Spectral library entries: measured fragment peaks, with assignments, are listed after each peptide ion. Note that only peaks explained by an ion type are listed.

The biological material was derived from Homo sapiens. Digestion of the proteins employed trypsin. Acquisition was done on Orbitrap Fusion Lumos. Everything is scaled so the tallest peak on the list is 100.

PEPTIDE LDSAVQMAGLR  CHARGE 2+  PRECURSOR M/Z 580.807
175.119 [70] <y1>
201.124 [40] <a2>
229.118 [46] <b2>
547.305 [50] <y5>
675.360 [91] <y6>
774.425 [43] <y7>
845.472 [35] <y8>
932.502 [100] <y9>
1047.516 [37] <y10>
P(correct): 0.99

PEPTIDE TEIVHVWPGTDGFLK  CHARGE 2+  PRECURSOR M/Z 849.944
147.112 [24] <y1>
203.103 [11] <a2>
209.140 [20] <VH-28 internal>
231.097 [59] <b2>
237.134 [30] <VH internal>
344.180 [37] <b3>
464.288 [26] <y4>
552.315 [14] <a5>
580.310 [52] <b5>
679.377 [47] <b6>
834.436 [100] <y8>
865.451 [21] <b7>
1002.493 [16] <y9-18>
1020.510 [75] <y9>
1119.573 [22] <y10>
1256.635 [22] <y11>
1257.639 [26] <y11 13C>
P(correct): 0.99

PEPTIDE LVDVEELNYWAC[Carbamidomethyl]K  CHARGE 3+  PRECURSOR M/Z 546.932
136.075 [95] <immonium Y>
147.112 [42] <y1>
159.091 [58] <immonium W>
185.164 [77] <a2>
187.107 [47] <VD-28 internal>
213.159 [28] <b2>
215.102 [24] <VD internal>
229.118 [29] <VE internal>
232.074 [15] <AC[Carbamidomethyl] internal>
307.144 [76] <y2>
328.186 [38] <b3>
344.143 [17] <DVE internal>
372.177 [18] <EEL internal>
378.180 [100] <y3>
427.256 [23] <b4>
473.185 [20] <DVEE internal>
564.259 [94] <y4>
685.336 [23] <b6>
727.326 [53] <y5>
824.336 [23] <y6-17>
841.366 [42] <y6>
937.422 [16] <y7-17>
P(correct): 0.99

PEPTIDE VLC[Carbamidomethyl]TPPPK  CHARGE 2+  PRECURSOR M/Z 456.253
129.102 [21] <y1-18>
130.086 [13] <y1-17>
133.043 [12] <immonium C(cam)>
147.112 [20] <y1>
185.164 [78] <a2>
195.114 [3] <PP internal>
213.159 [20] <b2>
234.091 [4] <C[Carbamidomethyl]T-28 internal>
244.165 [22] <y2>
262.086 [6] <C[Carbamidomethyl]T internal>
274.122 [4] <LC[Carbamidomethyl] internal>
341.218 [31] <y3>
373.189 [4] <b3>
406.719 [4] <y7^2+>
420.259 [4] <y4-18>
438.271 [100] <y4>
539.316 [22] <y5>
681.338 [8] <y6-18>
699.345 [67] <y6>
812.430 [22] <y7>
P(correct): 0.99

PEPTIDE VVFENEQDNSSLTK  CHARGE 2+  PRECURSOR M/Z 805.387
147.112 [16] <y1>
171.148 [91] <a2>
199.143 [68] <b2>
248.161 [26] <y2>
249.123 [31] <FE-28 internal>
277.118 [39] <FE internal>
346.215 [17] <b3>
391.157 [17] <FEN internal>
448.272 [17] <y4>
649.347 [36] <y6>
764.379 [36] <y7>
796.385 [16] <precursor-18^2+>
875.413 [31] <y8-17>
892.431 [53] <y8>
1135.517 [100] <y10>
1264.560 [51] <y11>
1411.632 [52] <y12>
1412.628 [61] <y12 13C>
P(correct): 0.99